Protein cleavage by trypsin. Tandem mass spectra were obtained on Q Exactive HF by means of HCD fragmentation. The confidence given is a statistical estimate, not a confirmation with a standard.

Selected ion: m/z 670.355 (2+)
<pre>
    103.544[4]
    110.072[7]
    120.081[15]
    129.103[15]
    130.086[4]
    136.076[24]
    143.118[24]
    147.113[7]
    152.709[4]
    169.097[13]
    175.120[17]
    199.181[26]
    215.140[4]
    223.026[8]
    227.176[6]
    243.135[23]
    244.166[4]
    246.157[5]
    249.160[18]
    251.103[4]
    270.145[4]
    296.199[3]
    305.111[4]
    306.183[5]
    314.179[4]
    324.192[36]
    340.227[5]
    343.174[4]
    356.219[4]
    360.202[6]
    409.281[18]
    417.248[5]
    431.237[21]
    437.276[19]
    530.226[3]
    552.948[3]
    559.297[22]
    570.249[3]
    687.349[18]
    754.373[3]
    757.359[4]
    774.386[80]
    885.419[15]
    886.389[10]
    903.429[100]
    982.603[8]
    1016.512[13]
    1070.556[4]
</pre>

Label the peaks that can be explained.
mz,ion
175.120,y1
199.181,internal LI-CO
215.140,internal IE-CO
227.176,internal LI
243.135,internal IE
246.157,y2
296.199,a3
306.183,b3-H2O
324.192,b3
343.174,y3-NH3
356.219,internal LIE
360.202,y3
409.281,a4
431.237,y4
437.276,b4
559.297,y5
687.349,y6
757.359,y7-NH3
774.386,y7
885.419,y8-H2O
903.429,y8
1016.512,y9

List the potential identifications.
(-17.03)-QVLIESQQANAR - very strong, 99%

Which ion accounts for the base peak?
The peak at m/z 903.429 is assigned to y8, which represents the last 8 residues (ESQQANAR), charge 1+.

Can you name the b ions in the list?
b3 and b4.